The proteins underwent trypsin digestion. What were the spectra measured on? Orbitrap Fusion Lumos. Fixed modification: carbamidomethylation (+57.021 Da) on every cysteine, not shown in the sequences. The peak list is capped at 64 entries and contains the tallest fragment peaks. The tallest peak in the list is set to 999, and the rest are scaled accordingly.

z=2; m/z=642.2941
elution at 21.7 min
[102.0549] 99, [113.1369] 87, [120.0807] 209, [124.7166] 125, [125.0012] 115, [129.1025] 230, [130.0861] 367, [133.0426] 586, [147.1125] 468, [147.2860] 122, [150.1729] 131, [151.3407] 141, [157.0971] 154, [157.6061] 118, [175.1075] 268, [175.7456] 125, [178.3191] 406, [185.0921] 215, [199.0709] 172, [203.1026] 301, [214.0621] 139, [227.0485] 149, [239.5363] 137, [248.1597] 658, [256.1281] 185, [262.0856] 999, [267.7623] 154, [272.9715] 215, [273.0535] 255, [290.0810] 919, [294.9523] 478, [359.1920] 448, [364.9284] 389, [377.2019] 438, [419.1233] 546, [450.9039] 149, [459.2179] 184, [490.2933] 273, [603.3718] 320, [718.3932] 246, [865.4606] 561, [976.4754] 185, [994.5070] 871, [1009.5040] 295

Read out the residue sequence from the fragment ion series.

The precursor appears at m/z 642.2941 with charge 2+; its neutral mass is 1282.574 Da.

y series, read from the C-terminus, beginning at water plus a proton (19.018):
y1 147.1125: +128.0947 = K
y2 248.1597: +101.0472 = T
y3 377.2019: +129.0422 = E
y4 490.2933: +113.0914 = L/I
y5 603.3718: +113.0785 = L/I
y6 718.3932: +115.0214 = D
y7 865.4606: +147.0674 = F
y8 994.5070: +129.0464 = E
Subtract the last y ion from the whole peptide (MH+): 289.07 = possibly C(+57.02) + E (order not shown)

b ions: N-terminus first, starting mass one proton (1.007):
b2 290.0810: +289.0737 = possibly C(+57.02) + E (order not shown)
b3 419.1233: +129.0423 = E

The steps fix [289.0737]EFDLLETK, where a mass stands for residues that they leave open. Any L could be I.

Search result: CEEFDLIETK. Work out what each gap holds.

- C(cam)E: calculated 289.073, observed 289.0737
Its calculated mass is 1282.575 Da, and the precursor gives 1282.574.

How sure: confident, 99%
Assignments: 102.0549 is imm. E | 120.0807 is imm. F | 129.1025 is y_1-H2O | 130.0861 is y_1-NH3 | 133.0426 is a_1 | 147.1125 is y_1 | 248.1597 is y_2 | 262.0856 is a_2 | 290.0810 is b_2 | 359.1920 is y_3-H2O | 377.2019 is y_3 | 419.1233 is b_3 | 490.2933 is y_4 | 603.3718 is y_5 | 718.3932 is y_6 | 865.4606 is y_7 | 994.5070 is y_8